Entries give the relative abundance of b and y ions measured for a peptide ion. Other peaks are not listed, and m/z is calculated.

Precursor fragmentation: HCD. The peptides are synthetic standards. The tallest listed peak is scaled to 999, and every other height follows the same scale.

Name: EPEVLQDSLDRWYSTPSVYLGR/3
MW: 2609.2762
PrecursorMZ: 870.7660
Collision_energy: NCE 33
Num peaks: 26
175.119 236 y1
227.103 153 b2
232.140 55 y2
345.224 55 y3
356.145 69 b3
396.224 125 y7++
455.214 42 b4
508.288 153 y4
607.356 83 y5
694.388 153 y6
742.886 430 y12++
791.441 666 y7
800.399 69 y13++
856.941 69 y14++
892.489 153 y8
900.457 666 y15++
957.971 555 y16++
958.955 291 b16++
979.521 416 y9
1022.000 736 y17++
1078.542 999 y18++
1128.076 166 y19++
1142.584 180 y10
1192.598 153 y20++
1282.627 28 b11
1328.663 83 y11

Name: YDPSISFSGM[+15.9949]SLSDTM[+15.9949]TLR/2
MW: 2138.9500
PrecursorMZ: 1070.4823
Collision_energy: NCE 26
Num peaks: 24
175.119 60 y1
279.098 10 b2
288.203 10 y2
389.251 40 y3
463.182 60 b4
576.266 130 b5
637.334 60 y5
663.298 80 b6
752.361 50 y6
782.853 10 y14++
810.367 80 b7
839.393 170 y7
897.399 60 b8
931.437 999 y17++
952.477 50 y8
988.951 40 y18++
1039.509 120 y9
1101.456 10 b10
1186.544 10 y10
1243.566 130 y11
1301.572 20 b12
1330.598 180 y12
1477.666 70 y13
1564.698 170 y14

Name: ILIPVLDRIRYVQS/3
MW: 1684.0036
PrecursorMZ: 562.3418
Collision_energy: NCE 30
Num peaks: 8
227.175 300 b2
340.259 20 b3
461.267 40 y7++
575.322 20 y9++
624.857 20 y10++
673.383 999 y11++
729.925 500 y12++
786.467 180 y13++

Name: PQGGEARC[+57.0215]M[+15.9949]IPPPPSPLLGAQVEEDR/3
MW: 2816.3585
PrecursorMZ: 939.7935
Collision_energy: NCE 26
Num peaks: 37
175.119 93 y1
226.119 320 b2
283.140 13 b3
290.146 40 y2
419.188 27 y3
469.204 27 b5
502.208 173 b9++
548.231 40 y4
558.750 293 b10++
607.276 426 b11++
613.822 93 y11++
647.299 67 y5
655.803 306 b12++
704.329 133 b13++
752.855 13 b14++
754.391 440 y14++
775.358 40 y6
796.371 67 b15++
802.918 293 y15++
846.395 40 y7
851.444 999 y16++
901.440 53 b17++
903.417 253 y8
1003.408 53 b9
1016.501 107 y9
1116.492 613 b10
1129.585 13 y10
1213.545 67 b11
1226.638 200 y11
1296.631 27 y24++
1310.598 13 b12
1313.670 67 y12
1410.722 266 y13
1507.775 253 y14
1591.736 27 b15
1604.828 146 y15
1701.881 40 y16

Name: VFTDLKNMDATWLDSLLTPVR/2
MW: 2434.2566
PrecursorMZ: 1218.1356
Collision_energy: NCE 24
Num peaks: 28
175.119 230 y1
371.240 999 y3
463.219 160 b4
472.288 879 y4
576.303 539 b5
585.372 310 y5
704.398 220 b6
785.488 959 y7
818.441 310 b7
900.515 290 y8
930.488 579 y16++
949.481 430 b8
987.030 769 y17++
1013.599 300 y9
1044.543 170 y18++
1064.508 749 b9
1095.067 300 y19++
1135.545 210 b10
1199.678 689 y10
1236.593 220 b11
1300.726 400 y11
1371.763 829 y12
1422.672 140 b12
1486.790 390 y13
1617.830 330 y14
1650.783 440 b14
1731.873 919 y15
1963.983 140 b17